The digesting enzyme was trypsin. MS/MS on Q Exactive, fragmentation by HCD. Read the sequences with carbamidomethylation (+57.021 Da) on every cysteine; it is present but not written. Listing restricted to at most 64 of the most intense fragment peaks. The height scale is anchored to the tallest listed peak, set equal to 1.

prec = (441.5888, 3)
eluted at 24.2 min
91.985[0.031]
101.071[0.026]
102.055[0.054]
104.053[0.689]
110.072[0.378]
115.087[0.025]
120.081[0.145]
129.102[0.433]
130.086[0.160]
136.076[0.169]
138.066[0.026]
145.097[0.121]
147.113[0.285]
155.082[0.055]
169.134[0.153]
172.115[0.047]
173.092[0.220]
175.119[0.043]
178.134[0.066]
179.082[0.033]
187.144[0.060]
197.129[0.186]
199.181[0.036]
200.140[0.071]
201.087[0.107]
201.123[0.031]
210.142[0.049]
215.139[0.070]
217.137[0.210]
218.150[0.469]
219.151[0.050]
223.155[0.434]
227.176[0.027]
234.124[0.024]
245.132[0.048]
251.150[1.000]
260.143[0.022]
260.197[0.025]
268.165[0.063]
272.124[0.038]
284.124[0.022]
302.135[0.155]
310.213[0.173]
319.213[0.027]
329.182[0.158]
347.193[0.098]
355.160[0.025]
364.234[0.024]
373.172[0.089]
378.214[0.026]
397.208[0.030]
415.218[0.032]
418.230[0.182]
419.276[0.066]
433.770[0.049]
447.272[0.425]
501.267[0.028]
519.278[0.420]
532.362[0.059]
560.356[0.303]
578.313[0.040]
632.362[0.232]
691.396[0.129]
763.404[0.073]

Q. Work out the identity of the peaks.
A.
mz,ion
147.113,y1
218.150,y2
347.193,y3
418.230,y4
519.278,y5
260.143,y5++
632.362,y6
763.404,y7
251.150,b2
447.272,b4
560.356,b5
691.396,b6
129.102,y1-H2O
130.086,y1-NH3
200.140,y2-H2O
201.123,y2-NH3
329.182,y3-H2O
501.267,y5-H2O
223.155,a2
419.276,a4
532.362,a5
145.097,int. TA-CO
155.082,int. TA-H2O
169.134,int. PV-CO
173.092,int. TA
187.144,int. IT-CO
197.129,int. PV
201.087,int. AE
215.139,int. IT
217.137,int. LM-CO
245.132,int. LM
272.124,int. AEA
284.124,int. TAE-H2O
302.135,int. TAE
310.213,int. LPV
373.172,int. TAEA
415.218,int. ITAE
102.055,imm E
104.053,imm M
110.072,imm H

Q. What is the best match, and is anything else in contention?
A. HLPVLMITAEAK, 99%